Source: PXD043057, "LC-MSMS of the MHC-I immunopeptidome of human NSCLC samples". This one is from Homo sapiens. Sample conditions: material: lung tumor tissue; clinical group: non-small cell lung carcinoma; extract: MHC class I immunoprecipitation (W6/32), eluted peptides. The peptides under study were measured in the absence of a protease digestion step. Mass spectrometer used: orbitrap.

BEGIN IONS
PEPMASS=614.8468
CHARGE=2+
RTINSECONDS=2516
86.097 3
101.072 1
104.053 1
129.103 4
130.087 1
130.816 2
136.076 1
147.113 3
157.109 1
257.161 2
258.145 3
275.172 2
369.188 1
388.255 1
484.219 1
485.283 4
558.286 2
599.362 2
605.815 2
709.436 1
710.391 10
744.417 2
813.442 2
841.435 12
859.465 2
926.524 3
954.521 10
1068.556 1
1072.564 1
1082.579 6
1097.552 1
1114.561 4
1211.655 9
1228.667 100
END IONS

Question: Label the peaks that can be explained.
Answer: 86.097 L/I immonium | 101.072 Q immonium | 104.053 M immonium | 129.103 y1-H2O | 130.087 y1-NH3 | 147.113 y1 | 257.161 y2-H2O | 258.145 y2-NH3 | 275.172 y2 | 388.255 y3 | 485.283 b4 | 710.391 b6 | 813.442 a7 | 841.435 b7 | 926.524 a8 | 954.521 b8 | 1082.579 b9

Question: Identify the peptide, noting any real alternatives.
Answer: RTLNPQMLQK (very high)

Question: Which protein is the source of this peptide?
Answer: Protein SDA1 homolog (SDAD1, Q9NVU7), residues 440 to 449.